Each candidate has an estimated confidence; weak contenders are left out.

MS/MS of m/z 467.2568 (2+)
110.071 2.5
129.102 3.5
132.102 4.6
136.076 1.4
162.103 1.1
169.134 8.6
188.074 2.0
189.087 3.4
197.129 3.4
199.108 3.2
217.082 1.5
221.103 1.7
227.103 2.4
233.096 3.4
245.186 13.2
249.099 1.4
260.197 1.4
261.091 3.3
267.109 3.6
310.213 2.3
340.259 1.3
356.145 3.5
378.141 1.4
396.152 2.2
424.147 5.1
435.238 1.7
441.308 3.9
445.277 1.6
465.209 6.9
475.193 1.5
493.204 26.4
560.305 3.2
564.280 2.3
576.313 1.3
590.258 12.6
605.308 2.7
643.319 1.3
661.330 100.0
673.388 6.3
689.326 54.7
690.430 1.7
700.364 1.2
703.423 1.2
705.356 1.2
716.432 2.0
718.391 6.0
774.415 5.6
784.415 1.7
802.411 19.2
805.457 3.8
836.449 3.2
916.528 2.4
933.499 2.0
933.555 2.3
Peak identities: 132.10 [y1 +L], 245.19 [y2 +L], 441.31 [y4 +PV], 836.45 [y7 +EEH], 227.10 [b2 +PE], 356.15 [b3 +E], 493.20 [b4 +H], 590.26 [b5 +P], 689.33 [b6 +V], 802.41 [b7 +L], 475.19 [b4-H2O], 199.11 [a2], 465.21 [a4], 661.33 [a6], 774.42 [a7], 933.50 [precursor], 169.13 [int PV-CO], 197.13 [int PV], 249.10 [int EH-H2O], 267.11 [int EH], 310.21 [int PVL], 378.14 [int EEH-H2O], 396.15 [int EEH], 110.07 [imm H]
Possible identities:
1) PEEHPVLL [very strong]
Modifications: none
Chemical formula: C43H68N10O13
Calculated monoisotopic mass: 932.4967 Da
Cleavages seen: 7 of 7
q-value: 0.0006
Precursor neutral mass: 932.499 Da
Residues the ladder does not order: none

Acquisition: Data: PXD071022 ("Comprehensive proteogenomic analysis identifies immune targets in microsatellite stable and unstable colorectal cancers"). The biological source of the sample is Homo sapiens. The sample: material: primary tumor tissue (large intestine); clinical group: colorectal adenocarcinoma; extract: HLA class I peptides (W6/32 immunoprecipitation). Enzyme: none (no digestion step). Instrument of acquisition: Orbitrap Ascend.